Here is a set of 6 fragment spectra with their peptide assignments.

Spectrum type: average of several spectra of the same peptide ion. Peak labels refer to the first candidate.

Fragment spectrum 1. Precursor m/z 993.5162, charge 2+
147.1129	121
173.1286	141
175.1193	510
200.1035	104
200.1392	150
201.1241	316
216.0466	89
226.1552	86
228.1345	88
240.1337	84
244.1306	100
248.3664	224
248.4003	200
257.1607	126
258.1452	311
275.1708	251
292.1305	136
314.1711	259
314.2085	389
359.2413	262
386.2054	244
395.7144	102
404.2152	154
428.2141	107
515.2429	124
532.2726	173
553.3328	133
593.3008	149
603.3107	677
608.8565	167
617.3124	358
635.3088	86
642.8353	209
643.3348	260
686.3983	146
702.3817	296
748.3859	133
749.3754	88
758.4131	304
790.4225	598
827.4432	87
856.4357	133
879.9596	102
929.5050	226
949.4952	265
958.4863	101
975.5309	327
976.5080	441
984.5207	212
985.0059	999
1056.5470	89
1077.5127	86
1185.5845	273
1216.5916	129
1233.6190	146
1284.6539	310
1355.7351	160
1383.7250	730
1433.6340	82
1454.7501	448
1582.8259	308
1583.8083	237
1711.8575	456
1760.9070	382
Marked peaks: {"147.11": "y1 +K", "275.17": "y2 +Q", "404.22": "y3 +E", "532.27": "y4 +Q", "603.31": "y5 +A", "702.38": "y6 +V", "758.41": "y13^2+", "879.96": "y15^2+ +QD", "228.13": "b2 +NL", "827.44": "b7", "1056.55": "b9 +TQ", "1185.58": "b10 +E", "593.30": "b10^2+", "1284.65": "b11 +V", "642.84": "b11^2+", "1383.73": "b12 +V", "1454.75": "b13 +A", "1582.83": "b14 +Q", "1711.86": "b15 +E", "856.44": "b15^2+", "257.16": "y2-18", "258.15": "y2-17", "386.21": "y3-18", "515.24": "y4-17", "200.14": "a2", "1355.74": "a12", "984.52": "prec-18^2+", "985.01": "prec-17^2+", "173.13": "internal SL-28", "200.10": "internal AQ", "201.12": "internal SL", "428.21": "internal VAQE", "643.33": "b11^2+ isotope", "1583.81": "b14 isotope"}
Candidates, best first: {"NLQDSLRTQEVVAQEQK": "secure, 99%"}
Calculated monoisotopic mass: 1985.0178 Da; Cleavages seen: 11 of 16

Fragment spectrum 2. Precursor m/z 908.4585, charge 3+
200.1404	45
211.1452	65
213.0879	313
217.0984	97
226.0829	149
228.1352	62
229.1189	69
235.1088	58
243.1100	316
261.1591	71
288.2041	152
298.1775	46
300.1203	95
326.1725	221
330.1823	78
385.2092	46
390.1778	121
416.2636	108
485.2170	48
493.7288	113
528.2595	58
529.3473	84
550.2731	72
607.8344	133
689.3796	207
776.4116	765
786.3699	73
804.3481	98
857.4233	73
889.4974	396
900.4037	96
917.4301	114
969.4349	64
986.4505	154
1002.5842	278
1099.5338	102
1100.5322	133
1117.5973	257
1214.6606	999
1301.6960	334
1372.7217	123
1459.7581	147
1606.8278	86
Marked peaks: {"288.20": "y2 +LR", "416.26": "y3 +Q", "529.35": "y4 +L", "689.38": "y5 +C(cam)", "776.41": "y6 +S", "889.50": "y7 +L", "1002.58": "y8 +L", "1214.66": "y10 +PD", "607.83": "y10^2+", "1301.70": "y11 +S", "1372.72": "y12 +A", "1459.76": "y13 +S", "243.11": "b2 +NQ", "390.18": "b3 +F", "804.35": "b7", "917.43": "b8 +L", "226.08": "b2-17", "900.40": "b8-17", "986.45": "b9-18", "1099.53": "b10-18", "200.14": "internal NL-28", "213.09": "internal PD", "217.10": "internal FS-18", "228.14": "internal NL", "229.12": "internal DL", "235.11": "internal FS", "261.16": "internal LF", "300.12": "internal SPD", "326.17": "internal PDL", "1100.53": "b10-18 isotope"}
Candidates, best first: {"NQFGGWNLSLFSASPDLLSC(cam)LQLR": "secure, 99%"}
Calculated monoisotopic mass: 2722.3537 Da; Cleavages seen: 15 of 23

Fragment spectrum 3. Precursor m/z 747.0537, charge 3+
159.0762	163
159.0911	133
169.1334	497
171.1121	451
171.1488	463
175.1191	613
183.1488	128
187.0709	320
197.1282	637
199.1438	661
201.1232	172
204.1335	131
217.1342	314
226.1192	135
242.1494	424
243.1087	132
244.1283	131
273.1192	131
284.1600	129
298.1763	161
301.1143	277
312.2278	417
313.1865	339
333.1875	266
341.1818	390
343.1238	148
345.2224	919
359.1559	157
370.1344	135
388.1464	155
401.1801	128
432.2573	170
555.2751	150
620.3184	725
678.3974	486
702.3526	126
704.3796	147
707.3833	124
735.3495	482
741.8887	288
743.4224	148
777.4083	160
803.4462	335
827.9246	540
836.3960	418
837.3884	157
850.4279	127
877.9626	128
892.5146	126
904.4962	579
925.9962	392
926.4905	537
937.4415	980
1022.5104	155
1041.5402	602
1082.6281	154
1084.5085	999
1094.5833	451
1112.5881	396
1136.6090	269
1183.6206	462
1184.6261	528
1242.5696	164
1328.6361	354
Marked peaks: {"175.12": "y1 +R", "333.19": "y3 +GT", "432.26": "y4 +V", "678.40": "y6 +FV", "1094.58": "y10", "187.07": "b2 +N(deam)A", "159.08": "a2"}
Candidates, best first: {"N(deam)AERQKQAAFSDTIFVVGTR": "probable, 90%"}
Calculated monoisotopic mass: 2238.1393 Da; Cleavages seen: 6 of 19

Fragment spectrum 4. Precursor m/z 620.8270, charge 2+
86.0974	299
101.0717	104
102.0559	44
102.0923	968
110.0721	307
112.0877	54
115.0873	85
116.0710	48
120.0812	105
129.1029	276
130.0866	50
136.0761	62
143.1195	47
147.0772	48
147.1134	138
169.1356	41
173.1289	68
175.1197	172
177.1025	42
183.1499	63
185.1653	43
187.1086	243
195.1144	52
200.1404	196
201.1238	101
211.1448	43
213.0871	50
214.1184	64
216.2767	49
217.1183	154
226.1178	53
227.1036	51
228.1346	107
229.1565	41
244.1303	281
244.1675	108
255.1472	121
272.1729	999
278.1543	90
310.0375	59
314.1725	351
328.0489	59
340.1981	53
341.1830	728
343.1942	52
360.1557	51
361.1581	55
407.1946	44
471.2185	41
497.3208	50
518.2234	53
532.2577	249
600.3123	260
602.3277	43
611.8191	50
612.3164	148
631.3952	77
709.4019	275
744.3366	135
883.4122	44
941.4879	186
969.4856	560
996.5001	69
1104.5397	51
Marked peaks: {"175.12": "y1 +R", "272.17": "y2 +P", "532.26": "y4 +ME", "744.34": "y6 +PD", "228.13": "b2 +NI", "497.32": "b4 +LR", "709.40": "b6 +PD", "969.49": "b8 +ME", "255.15": "y2-17", "883.41": "y7-17", "996.50": "y8-17", "200.14": "a2", "941.49": "a8", "611.82": "prec-18^2+", "612.32": "prec-17^2+", "86.10": "L/I immonium", "102.06": "E immonium", "112.09": "R-17 immonium"}
Candidates, best first: {"NILRPDMEPR": "secure, 99%"}
Calculated monoisotopic mass: 1239.6394 Da; Cleavages seen: 5 of 9

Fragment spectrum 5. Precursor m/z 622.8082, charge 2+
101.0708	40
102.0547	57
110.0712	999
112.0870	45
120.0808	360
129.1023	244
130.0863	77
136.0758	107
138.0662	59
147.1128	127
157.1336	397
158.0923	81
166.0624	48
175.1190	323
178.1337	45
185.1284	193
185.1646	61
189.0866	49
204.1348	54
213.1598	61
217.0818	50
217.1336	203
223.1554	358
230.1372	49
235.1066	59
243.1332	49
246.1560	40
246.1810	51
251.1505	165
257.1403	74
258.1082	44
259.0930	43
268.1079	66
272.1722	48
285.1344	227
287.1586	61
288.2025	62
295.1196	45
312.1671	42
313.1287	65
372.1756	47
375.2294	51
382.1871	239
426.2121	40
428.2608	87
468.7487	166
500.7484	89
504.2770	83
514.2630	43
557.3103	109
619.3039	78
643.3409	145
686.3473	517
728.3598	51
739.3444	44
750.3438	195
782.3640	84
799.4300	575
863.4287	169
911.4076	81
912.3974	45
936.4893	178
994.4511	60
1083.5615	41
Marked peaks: {"175.12": "y1 +R", "246.16": "y2 +A", "750.34": "y6", "863.43": "y7 +I", "500.75": "y8^2+ +H", "382.19": "b3 +PFH", "158.09": "y1-17", "428.26": "y4-64", "557.31": "y5-64", "686.35": "y6-64", "799.43": "y7-64", "936.49": "y8-64", "468.75": "y8-64^2+", "1083.56": "y9-64", "217.13": "a2", "372.18": "internal IEE", "102.05": "E immonium", "110.07": "H immonium", "112.09": "R-17 immonium", "120.08": "F immonium"}
Candidates, best first: {"PFHIEEVM(ox)AR": "secure, 99%"}
Calculated monoisotopic mass: 1243.6019 Da; Cleavages seen: 5 of 9

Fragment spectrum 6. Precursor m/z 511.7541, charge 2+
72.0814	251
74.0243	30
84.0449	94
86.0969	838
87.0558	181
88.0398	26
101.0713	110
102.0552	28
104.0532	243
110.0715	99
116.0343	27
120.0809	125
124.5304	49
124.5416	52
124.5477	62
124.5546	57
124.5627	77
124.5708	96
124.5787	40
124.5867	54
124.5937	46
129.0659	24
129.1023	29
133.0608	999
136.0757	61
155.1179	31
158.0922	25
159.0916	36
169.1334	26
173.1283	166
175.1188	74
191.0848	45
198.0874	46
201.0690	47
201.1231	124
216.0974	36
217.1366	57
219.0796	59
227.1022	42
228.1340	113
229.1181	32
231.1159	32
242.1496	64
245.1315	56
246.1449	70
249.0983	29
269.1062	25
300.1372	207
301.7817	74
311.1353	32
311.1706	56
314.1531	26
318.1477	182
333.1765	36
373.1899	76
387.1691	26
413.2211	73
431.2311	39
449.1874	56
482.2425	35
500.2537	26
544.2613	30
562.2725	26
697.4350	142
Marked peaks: {"133.06": "y1 +N", "246.14": "y2 +L", "333.18": "y3 +S", "219.08": "b2 +MS", "318.15": "b3 +V", "449.19": "b4 +M", "562.27": "b5 +L", "116.03": "y1-17", "228.13": "y2-18", "229.12": "y2-17", "201.07": "b2-18", "300.14": "b3-18", "544.26": "b5-18", "191.08": "a2", "173.13": "internal SL-28", "198.09": "internal QS-18", "201.12": "internal SL", "216.10": "internal QS", "217.14": "internal ML-28", "231.12": "internal VM", "242.15": "internal LQ", "245.13": "internal ML", "373.19": "internal MLQ", "431.23": "internal SVML", "72.08": "V immonium", "84.04": "Q-17 immonium", "86.10": "L/I immonium", "87.06": "N immonium", "101.07": "Q immonium", "104.05": "M immonium"}
Candidates, best first: {"MSVMLQSLN": "secure, 99%"}
Calculated monoisotopic mass: 1021.4936 Da; Cleavages seen: 7 of 8

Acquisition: The sample is from Escherichia coli. Fragmentation was carried out by HCD.